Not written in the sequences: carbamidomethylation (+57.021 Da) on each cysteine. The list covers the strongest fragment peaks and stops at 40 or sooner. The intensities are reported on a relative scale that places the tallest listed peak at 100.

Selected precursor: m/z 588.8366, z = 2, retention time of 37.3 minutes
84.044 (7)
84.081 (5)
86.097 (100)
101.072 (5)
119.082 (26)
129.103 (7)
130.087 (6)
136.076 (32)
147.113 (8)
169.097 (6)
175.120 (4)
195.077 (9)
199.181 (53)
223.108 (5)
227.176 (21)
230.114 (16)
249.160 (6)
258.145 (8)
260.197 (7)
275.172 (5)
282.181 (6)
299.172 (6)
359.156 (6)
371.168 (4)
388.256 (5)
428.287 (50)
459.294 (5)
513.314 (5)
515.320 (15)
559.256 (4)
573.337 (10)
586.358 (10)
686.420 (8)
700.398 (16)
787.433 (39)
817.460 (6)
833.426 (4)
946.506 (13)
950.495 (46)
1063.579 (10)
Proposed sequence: ILYSNASPAIK - 0.99
Molecular formula: C54H89N13O16
Precursor mass error: +3.1 ppm
Share of listed intensity explained: 73%
Bond coverage: 9 of 10
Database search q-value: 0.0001
Observed mass: 1175.659 Da
Order taken from the database: P8-A9
Fragment assignments: 84.081 is immonium K-NH3, 86.097 is immonium L/I, 129.103 is y1-H2O, 130.087 is y1-NH3, 136.076 is immonium Y, 147.113 is y1, 169.097 is PA internal, 199.181 is a2, 227.176 is b2, 249.160 is y5-H2O++, 260.197 is y2, 282.181 is PAI internal, 428.287 is y4, 515.320 is y5, 586.358 is y6, 700.398 is y7, 787.433 is y8, 950.495 is y9, 1063.579 is y10
Likely also present: TQEMINALQK [z=2] - 230.114 is b2, 275.172 is y2, 359.156 is b3, 388.256 is y3, 459.294 is y4, 573.337 is y5, 686.420 is y6, 817.460 is y7, 946.506 is y8

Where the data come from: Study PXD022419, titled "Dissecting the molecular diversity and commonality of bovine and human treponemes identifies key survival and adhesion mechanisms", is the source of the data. The sample: organism: Treponema phagedenis; material: cell pellet. The digestion used trypsin. Tandem mass spectra were obtained on Q Exactive.